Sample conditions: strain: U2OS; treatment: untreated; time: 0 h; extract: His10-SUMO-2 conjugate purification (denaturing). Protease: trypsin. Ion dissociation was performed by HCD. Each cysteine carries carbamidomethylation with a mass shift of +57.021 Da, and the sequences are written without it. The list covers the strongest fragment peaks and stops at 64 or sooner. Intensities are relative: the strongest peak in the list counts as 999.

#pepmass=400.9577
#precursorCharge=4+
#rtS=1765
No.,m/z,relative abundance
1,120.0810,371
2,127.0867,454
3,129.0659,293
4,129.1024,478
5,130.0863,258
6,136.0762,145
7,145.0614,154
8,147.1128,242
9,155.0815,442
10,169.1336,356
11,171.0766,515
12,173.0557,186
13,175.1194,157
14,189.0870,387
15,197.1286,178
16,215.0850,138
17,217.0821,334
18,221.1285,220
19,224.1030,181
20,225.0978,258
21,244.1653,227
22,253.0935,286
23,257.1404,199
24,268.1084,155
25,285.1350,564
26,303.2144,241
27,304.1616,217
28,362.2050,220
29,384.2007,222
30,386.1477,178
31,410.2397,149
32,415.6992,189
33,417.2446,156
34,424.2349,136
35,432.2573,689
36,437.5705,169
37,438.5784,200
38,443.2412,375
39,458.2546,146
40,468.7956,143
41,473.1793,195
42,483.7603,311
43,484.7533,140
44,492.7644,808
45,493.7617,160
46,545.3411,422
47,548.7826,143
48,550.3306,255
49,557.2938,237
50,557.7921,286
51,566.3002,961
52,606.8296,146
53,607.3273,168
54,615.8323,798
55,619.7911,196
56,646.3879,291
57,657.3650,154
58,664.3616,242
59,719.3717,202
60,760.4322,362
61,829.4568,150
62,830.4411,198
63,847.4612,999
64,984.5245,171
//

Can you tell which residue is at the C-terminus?
Lysine, K.

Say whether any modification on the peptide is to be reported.
No modifications to list.

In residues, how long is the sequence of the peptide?
It contains 14 residues.

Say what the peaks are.
147.1128 y(1), 303.2144 y(2), 432.2573 y(3), 545.3411 y(4), 646.3879 y(5), 760.4322 y(6), 847.4612 y(7), 424.2349 y(7) 2+, 984.5245 y(8), 492.7644 y(8) 2+, 566.3002 y(9) 2+, 615.8323 y(10) 2+, 664.3616 y(11) 2+, 443.2412 y(11) 3+, 217.0821 b(2), 129.1024 y(1)-H2O, 130.0863 y(1)-NH3, 829.4568 y(7)-H2O, 830.4411 y(7)-NH3, 483.7603 y(8)-H2O 2+, 557.2938 y(9)-H2O 2+, 557.7921 y(9)-NH3 2+, 606.8296 y(10)-H2O 2+, 189.0870 a(2), 127.0867 internal GP-CO, 145.0614 internal DG-CO, 155.0815 internal GP, 169.1336 internal PV-CO, 173.0557 internal DG, 197.1286 internal PV, 225.0978 internal HS, 257.1404 internal FH-CO, 285.1350 internal FH, 384.2007 internal VFH, 120.0810 F immonium, 607.3273 y(10)-H2O 2+ isotope

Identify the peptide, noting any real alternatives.
TDGPVFHSNTLERK
Est. probability: 99%

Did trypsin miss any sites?
1 in total, after R13.

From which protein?
Angiomotin (AMOT, Q4VCS5), residues 1052 to 1065.